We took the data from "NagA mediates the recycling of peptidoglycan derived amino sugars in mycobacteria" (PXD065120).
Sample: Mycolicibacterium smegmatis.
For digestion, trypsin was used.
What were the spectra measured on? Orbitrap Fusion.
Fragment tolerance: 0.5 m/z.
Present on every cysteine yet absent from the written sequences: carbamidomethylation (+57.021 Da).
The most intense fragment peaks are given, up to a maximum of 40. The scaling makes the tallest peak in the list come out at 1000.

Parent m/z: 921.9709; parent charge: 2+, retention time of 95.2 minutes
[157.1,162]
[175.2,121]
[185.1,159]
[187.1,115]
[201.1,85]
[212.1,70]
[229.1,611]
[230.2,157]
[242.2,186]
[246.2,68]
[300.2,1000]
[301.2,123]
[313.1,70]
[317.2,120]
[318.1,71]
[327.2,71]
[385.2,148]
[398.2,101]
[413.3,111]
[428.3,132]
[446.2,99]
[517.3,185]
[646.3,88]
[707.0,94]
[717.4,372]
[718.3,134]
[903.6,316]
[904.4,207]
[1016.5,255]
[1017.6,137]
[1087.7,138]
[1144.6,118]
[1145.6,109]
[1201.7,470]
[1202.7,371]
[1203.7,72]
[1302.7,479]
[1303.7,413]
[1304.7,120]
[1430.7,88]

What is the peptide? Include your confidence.
IDALQTGGALWAEAEAAR (prob. 0.99)

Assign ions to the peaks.
b(3) (300.2), b(2) (229.1), y(13) (1302.7), y(12) (1201.7), y(13)+i (1303.7), y(7) (717.4), y(12)+i (1202.7), y(8) (903.6), y(9) (1016.5), y(8)+i (904.4), y(5) (517.3), y(1)-18 (157.1), a(4) (385.2), y(10) (1087.7), y(9)+i (1017.6), y(7)+i (718.3), y(4)-18 (428.3), y(1) (175.2), y(3) (317.2), y(11) (1144.6), b(4) (413.3), y(4) (446.2), y(14)-18(2+) (707.0), y(6) (646.3), y(14) (1430.7), a(2) (201.1), b(2)-17 (212.1), y(2) (246.2)